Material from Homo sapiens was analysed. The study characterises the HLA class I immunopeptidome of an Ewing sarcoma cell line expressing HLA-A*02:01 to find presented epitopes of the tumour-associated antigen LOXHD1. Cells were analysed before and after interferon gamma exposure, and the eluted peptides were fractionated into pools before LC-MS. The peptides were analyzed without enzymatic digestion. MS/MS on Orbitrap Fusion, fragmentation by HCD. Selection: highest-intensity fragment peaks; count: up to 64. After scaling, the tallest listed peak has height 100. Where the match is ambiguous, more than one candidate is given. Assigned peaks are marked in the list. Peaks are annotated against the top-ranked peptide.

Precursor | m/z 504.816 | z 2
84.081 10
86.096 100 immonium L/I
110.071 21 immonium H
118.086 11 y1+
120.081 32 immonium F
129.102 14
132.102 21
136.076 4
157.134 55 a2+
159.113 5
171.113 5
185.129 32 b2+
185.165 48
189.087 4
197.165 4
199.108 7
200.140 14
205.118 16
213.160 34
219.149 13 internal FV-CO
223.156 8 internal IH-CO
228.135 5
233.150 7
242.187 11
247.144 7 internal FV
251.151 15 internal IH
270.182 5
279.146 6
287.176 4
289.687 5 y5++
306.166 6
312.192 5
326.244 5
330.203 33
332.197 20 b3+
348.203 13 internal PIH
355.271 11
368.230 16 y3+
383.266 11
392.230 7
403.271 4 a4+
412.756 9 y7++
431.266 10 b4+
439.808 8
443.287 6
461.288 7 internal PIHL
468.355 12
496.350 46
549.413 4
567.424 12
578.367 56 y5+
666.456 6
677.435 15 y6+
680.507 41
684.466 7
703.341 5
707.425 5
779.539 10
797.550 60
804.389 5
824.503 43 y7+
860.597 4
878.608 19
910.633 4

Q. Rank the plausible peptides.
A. AIFVPIHLV (high, 99%)
Apparently also in the isolation window: VILKILPTL (2+), giving 132.102 y1+, 213.160 b2+, 233.150 y2+, 326.244 b3+, 330.203 y3+, 443.287 y4+, 567.424 b5+, 680.507 b6+, 684.466 y6+, 797.550 y7+, 878.608 b8+, 910.633 y8+